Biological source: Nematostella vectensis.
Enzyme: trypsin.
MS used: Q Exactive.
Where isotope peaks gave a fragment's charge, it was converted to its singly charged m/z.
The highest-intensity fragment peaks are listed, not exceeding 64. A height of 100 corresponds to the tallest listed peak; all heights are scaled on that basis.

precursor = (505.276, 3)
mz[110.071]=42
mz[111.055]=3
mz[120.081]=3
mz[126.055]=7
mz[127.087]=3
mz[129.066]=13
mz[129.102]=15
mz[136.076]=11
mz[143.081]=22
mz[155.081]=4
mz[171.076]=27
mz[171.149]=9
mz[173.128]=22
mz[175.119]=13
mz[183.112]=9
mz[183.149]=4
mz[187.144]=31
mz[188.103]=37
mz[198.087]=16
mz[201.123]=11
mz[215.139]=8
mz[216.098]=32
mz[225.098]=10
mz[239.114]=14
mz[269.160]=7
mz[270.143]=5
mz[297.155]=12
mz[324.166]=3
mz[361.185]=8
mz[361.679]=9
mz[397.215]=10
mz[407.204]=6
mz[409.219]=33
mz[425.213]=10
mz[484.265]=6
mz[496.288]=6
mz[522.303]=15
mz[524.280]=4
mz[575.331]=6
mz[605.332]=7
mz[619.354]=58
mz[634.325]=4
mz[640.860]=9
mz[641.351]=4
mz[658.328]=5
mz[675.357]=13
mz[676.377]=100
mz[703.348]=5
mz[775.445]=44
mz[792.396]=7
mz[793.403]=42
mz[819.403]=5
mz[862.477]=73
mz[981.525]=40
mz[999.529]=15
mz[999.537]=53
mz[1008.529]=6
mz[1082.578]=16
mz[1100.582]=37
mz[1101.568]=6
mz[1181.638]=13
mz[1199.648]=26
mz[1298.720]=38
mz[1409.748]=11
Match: NTVVTHSVGPIYAR
Confidence in the match: 0.99
Mods: none
Calculated monoisotopic mass: 1512.8049 Da
Explained intensity: 73%
Bonds covered: 11 of 13
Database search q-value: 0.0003
Measured neutral mass: 1512.806 Da
Order not shown by the fragments: N1-T2, Y12-A13
Fragment annotation:
mz[110.071]=42 "imm H"
mz[111.055]=3 "n/a"
mz[120.081]=3 "n/a"
mz[126.055]=7 "n/a"
mz[127.087]=3 "GP-CO internal"
mz[129.066]=13 "n/a"
mz[129.102]=15 "n/a"
mz[136.076]=11 "imm Y"
mz[143.081]=22 "n/a"
mz[155.081]=4 "GP internal"
mz[171.076]=27 "n/a"
mz[171.149]=9 "n/a"
mz[173.128]=22 "TV-CO internal"
mz[175.119]=13 "y1"
mz[183.112]=9 "TV-H2O internal"
mz[183.149]=4 "n/a"
mz[187.144]=31 "n/a"
mz[188.103]=37 "a2"
mz[198.087]=16 "b2-H2O"
mz[201.123]=11 "TV internal"
mz[215.139]=8 "n/a"
mz[216.098]=32 "b2"
mz[225.098]=10 "HS internal"
mz[239.114]=14 "TH internal"
mz[269.160]=7 "n/a"
mz[270.143]=5 "n/a"
mz[297.155]=12 "b3-H2O"
mz[324.166]=3 "HSV internal"
mz[361.185]=8 "b7-H2O++"
mz[361.679]=9 "b7-NH3++"
mz[397.215]=10 "n/a"
mz[407.204]=6 "n/a"
mz[409.219]=33 "y3"
mz[425.213]=10 "VTHS internal"
mz[484.265]=6 "n/a"
mz[496.288]=6 "n/a"
mz[522.303]=15 "y4"
mz[524.280]=4 "n/a"
mz[575.331]=6 "n/a"
mz[605.332]=7 "n/a"
mz[619.354]=58 "y5"
mz[634.325]=4 "b6-H2O"
mz[640.860]=9 "y12-H2O++"
mz[641.351]=4 "y12-NH3++"
mz[658.328]=5 "n/a"
mz[675.357]=13 "n/a"
mz[676.377]=100 "y6"
mz[703.348]=5 "n/a"
mz[775.445]=44 "y7"
mz[792.396]=7 "n/a"
mz[793.403]=42 "n/a"
mz[819.403]=5 "n/a"
mz[862.477]=73 "y8"
mz[981.525]=40 "y9-H2O"
mz[999.529]=15 "n/a"
mz[999.537]=53 "y9"
mz[1008.529]=6 "n/a"
mz[1082.578]=16 "y10-H2O"
mz[1100.582]=37 "y10"
mz[1101.568]=6 "n/a"
mz[1181.638]=13 "y11-H2O"
mz[1199.648]=26 "y11"
mz[1298.720]=38 "y12"
mz[1409.748]=11 "n/a"